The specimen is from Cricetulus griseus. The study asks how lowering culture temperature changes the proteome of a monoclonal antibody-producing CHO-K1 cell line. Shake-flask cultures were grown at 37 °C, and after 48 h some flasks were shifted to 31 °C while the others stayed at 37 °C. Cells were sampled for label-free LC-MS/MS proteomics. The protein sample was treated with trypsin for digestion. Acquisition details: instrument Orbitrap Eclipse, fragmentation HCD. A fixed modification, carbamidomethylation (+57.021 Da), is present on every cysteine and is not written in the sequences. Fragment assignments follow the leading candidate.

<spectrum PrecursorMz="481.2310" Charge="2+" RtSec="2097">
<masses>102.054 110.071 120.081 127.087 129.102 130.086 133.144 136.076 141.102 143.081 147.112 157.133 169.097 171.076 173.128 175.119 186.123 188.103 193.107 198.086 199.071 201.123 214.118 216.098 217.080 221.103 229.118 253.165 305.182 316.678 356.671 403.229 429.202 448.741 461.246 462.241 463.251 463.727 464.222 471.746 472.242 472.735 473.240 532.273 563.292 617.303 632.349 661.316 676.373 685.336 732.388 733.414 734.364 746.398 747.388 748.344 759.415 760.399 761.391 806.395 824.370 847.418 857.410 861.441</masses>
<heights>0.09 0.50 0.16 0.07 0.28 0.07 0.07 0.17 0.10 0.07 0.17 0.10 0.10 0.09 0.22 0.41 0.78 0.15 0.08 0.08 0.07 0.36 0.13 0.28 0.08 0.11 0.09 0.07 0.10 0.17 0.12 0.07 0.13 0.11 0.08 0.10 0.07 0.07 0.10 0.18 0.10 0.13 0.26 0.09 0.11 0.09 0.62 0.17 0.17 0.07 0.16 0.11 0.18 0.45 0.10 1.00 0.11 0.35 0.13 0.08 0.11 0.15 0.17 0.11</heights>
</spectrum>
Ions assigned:
748.344	y6
186.123	a2
175.119	y1
661.316	y5
847.418	y7
214.118	b2
102.054	E immonium
532.273	y4
403.229	y3
Possible identities:
  NVSEELDR (prob. 0.99)
Calculated monoisotopic mass: 960.4512 Da
Share of listed intensity explained: 26%
Cleavages seen: 6 of 7
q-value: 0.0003
Taxon: Cricetulus griseus
Neutral mass: 960.447 Da
Residues the ladder does not order: L6-D7